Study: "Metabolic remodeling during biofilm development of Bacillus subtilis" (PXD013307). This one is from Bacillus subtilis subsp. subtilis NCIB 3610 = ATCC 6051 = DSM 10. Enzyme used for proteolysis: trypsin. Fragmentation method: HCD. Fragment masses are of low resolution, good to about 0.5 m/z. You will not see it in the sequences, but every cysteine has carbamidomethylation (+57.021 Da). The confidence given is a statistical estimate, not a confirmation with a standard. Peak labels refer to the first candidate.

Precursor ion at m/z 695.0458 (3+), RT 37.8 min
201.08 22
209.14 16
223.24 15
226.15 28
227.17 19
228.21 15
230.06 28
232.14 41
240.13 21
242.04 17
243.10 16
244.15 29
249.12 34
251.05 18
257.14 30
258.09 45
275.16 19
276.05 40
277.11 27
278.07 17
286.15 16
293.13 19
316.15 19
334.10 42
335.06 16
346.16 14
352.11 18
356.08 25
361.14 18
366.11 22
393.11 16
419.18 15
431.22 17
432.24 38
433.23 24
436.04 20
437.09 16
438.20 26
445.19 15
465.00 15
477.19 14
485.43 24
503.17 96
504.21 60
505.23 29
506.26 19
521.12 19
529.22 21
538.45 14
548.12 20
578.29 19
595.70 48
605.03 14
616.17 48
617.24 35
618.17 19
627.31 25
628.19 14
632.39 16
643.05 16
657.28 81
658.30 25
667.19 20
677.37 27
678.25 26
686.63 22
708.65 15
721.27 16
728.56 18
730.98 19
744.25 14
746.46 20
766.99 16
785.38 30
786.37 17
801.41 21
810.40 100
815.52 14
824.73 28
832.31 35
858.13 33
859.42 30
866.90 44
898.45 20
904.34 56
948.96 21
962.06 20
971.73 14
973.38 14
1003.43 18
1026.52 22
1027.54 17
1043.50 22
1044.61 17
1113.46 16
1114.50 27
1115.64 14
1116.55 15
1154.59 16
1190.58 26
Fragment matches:
334.10,b3-H2O or b6^2
352.11,b3
529.22,b9^2
578.29,y15^3 or y10^2
627.31,y11^2
657.28,y6
658.30,y6+i
667.19,b6
785.38,y7
786.37,y7+i
810.40,y14^2
866.90,y15^2
898.45,y8
1026.52,y9
1027.54,y9+i
1154.59,y10
Possible peptides:
1. TSYLSDYVQQIKPSGIRK (prob. 0.99)
Modified residues: none
Molecular formula: C93H151N25O29
Mass error: +2.2 ppm
Backbone bonds with an ion: 9 of 17
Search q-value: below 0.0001
Organism: Bacillus subtilis
Measured neutral mass: 2082.116 Da
Order taken from the database: T1-Y3, S5-D6, P13-K18